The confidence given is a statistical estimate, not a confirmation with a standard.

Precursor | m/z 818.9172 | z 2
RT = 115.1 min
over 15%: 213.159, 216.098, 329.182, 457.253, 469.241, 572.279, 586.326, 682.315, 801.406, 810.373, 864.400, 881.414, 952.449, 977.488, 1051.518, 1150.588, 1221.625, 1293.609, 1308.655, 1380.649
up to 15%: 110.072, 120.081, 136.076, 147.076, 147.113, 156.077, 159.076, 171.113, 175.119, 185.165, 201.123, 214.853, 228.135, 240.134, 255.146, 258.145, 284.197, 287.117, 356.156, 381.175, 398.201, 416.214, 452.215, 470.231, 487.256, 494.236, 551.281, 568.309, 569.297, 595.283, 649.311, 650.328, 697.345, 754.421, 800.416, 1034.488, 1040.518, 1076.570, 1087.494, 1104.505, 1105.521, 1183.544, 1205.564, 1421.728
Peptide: TNLSAVVAAQSTW(kyn)ER (90%)
Theoretical neutral mass: 1635.8216 Da
Precursor error: -1.1 ppm
Explained intensity: 62%
Backbone bonds with an ion: 12 of 14
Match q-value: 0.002
Order not shown by the fragments: T1-N2, W13-E14
What each peak is:
175.119: y1
494.236: y3
595.283: y4
682.315: y5
810.373: y6
881.414: y7
952.449: y8
1051.518: y9
1150.588: y10
1221.625: y11
1308.655: y12
1421.728: y13
216.098: b2
329.182: b3
416.214: b4
487.256: b5
586.326: b6
1034.488: y9-NH3
398.201: b4-H2O
469.241: b5-H2O
568.309: b6-H2O
569.297: b6-NH3
159.076: int. SA
171.113: int. AV
201.123: int. LS
228.135: int. NL
240.134: int. SAV-H2O
258.145: int. SAV

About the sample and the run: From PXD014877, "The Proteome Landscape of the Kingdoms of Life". A survey of the proteomes of about 100 taxonomically diverse organisms from all kingdoms of life (bacteria, archaea, protists, fungi, plants, animals), measured with one standardized workflow using a microstructured chromatography column. Eukaryotic digests were split into 8 high-pH reversed-phase fractions, while prokaryotes were measured as single runs. The data are used to compare proteome composition across species and to train peptide property prediction. Sample conditions: organism: Gallus gallus; fraction: high-pH fraction 7. The digesting enzyme was trypsin. Instrument: Q Exactive, HCD.